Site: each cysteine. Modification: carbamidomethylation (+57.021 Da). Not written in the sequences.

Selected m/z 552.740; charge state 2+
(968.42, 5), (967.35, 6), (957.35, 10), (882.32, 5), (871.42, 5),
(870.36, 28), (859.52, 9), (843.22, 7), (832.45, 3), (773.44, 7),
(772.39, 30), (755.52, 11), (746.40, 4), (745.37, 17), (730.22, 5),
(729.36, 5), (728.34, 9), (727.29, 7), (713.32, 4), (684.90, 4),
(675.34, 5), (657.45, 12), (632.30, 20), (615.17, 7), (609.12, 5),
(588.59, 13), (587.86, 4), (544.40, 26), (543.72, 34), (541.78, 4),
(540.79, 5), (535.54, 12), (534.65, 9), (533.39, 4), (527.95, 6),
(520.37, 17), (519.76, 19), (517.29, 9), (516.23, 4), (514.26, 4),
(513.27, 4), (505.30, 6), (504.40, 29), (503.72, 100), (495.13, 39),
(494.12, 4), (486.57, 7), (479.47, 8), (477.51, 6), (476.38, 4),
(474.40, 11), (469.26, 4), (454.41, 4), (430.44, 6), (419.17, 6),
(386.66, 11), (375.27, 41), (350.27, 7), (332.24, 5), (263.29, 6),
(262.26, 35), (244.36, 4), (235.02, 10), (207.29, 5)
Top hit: FSDS(ph)NVLSR
Probability: 99%
Mods: phosphorylation on S4
Calculated monoisotopic mass: 1103.4649 Da
Bonds covered: 7 of 8
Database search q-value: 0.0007
Observed mass: 1103.465 Da
Order taken from the database: S8-R9
What each peak is:
(968.42, 5) n/a, (967.35, 6) n/a, (957.35, 10) y8, (882.32, 5) n/a, (871.42, 5) y7 iso1,
(870.36, 28) y7, (859.52, 9) y8-H3PO4, (843.22, 7) n/a, (832.45, 3) b8-H3PO4, (773.44, 7) y7-H3PO4 iso1,
(772.39, 30) y7-H3PO4, (755.52, 11) y6, (746.40, 4) b7-H3PO4 iso1, (745.37, 17) b7-H3PO4, (730.22, 5) b6,
(729.36, 5) n/a, (728.34, 9) n/a, (727.29, 7) n/a, (713.32, 4) b6-NH3, (684.90, 4) n/a,
(675.34, 5) n/a, (657.45, 12) y6-H3PO4, (632.30, 20) b6-H3PO4, (615.17, 7) n/a, (609.12, 5) n/a,
(588.59, 13) y5, (587.86, 4) n/a, (544.40, 26) n/a, (543.72, 34) precursor-H2O++, (541.78, 4) n/a,
(540.79, 5) n/a, (535.54, 12) n/a, (534.65, 9) n/a, (533.39, 4) b5-H3PO4, (527.95, 6) n/a,
(520.37, 17) n/a, (519.76, 19) n/a, (517.29, 9) b4, (516.23, 4) n/a, (514.26, 4) n/a,
(513.27, 4) n/a, (505.30, 6) n/a, (504.40, 29) n/a, (503.72, 100) precursor-H3PO4++, (495.13, 39) n/a,
(494.12, 4) n/a, (486.57, 7) n/a, (479.47, 8) n/a, (477.51, 6) n/a, (476.38, 4) n/a,
(474.40, 11) y4, (469.26, 4) n/a, (454.41, 4) n/a, (430.44, 6) n/a, (419.17, 6) b4-H3PO4,
(386.66, 11) n/a, (375.27, 41) y3, (350.27, 7) b3, (332.24, 5) b3-H2O, (263.29, 6) n/a,
(262.26, 35) y2, (244.36, 4) n/a, (235.02, 10) b2, (207.29, 5) a2

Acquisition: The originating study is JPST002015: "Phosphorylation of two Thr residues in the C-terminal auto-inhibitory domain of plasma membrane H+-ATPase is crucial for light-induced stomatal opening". Species sampled: Arabidopsis thaliana. Recorded for this sample: material: guard cell protoplasts; extract: phosphopeptides (HAMMOC enrichment). Proteolysis: trypsin. The instrument was LTQ Orbitrap. The fragment scans are low resolution (about ±0.5 m/z).